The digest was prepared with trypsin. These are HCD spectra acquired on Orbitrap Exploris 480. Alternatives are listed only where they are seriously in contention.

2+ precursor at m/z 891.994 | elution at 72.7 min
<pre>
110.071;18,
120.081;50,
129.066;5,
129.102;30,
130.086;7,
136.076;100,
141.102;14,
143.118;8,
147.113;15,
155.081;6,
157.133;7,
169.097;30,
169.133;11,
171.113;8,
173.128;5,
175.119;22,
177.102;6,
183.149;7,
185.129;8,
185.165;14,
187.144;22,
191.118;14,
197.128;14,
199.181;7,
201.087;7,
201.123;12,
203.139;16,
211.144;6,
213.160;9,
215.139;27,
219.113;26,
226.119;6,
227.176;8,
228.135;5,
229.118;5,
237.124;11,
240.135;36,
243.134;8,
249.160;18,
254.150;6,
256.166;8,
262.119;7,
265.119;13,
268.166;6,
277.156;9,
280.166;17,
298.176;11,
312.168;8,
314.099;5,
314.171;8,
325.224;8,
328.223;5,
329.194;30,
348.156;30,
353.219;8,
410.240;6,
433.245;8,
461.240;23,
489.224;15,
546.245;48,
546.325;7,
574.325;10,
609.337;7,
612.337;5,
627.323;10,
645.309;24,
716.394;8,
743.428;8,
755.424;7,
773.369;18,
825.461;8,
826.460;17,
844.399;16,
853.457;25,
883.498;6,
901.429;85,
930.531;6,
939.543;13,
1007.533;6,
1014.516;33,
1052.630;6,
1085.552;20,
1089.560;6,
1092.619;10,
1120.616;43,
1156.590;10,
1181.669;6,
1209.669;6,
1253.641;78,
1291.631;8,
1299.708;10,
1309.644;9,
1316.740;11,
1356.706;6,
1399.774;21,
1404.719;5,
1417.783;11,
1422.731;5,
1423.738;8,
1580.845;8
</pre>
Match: FAELLAAHPGLPVTYIA
How sure: 0.99
PTMs: none | Calculated mass: 1781.9716 Da | Matched intensity: 35% | Bond coverage: 12 of 16 | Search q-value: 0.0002 | Residues the ladder does not order: F1-A2, P9-G10, I16-A17
Fragment assignments: imm(H) at 110.07, imm(F) at 120.08, imm(Y) at 136.08, y2-H2O+ at 185.13, a2+ at 191.12, y2+ at 203.14, b2+ at 219.11, internal-LAA at 256.17, internal-PGL at 268.17, internal-PVT-H2O at 280.17, internal-PVT at 298.18, internal-AEL at 314.17, b3+ at 348.16, a4+ at 433.25, b4+ at 461.24, a5+ at 546.33, b5+ at 574.33, b12++ at 609.34, b7+ at 716.39, a8+ at 825.46, b8+ at 853.46, y9+ at 930.53, b10+ at 1007.53, a11+ at 1092.62, b11+ at 1120.62, y12+ at 1209.67, b13+ at 1316.74, b14-H2O+ at 1399.77, b14+ at 1417.78, b15+ at 1580.85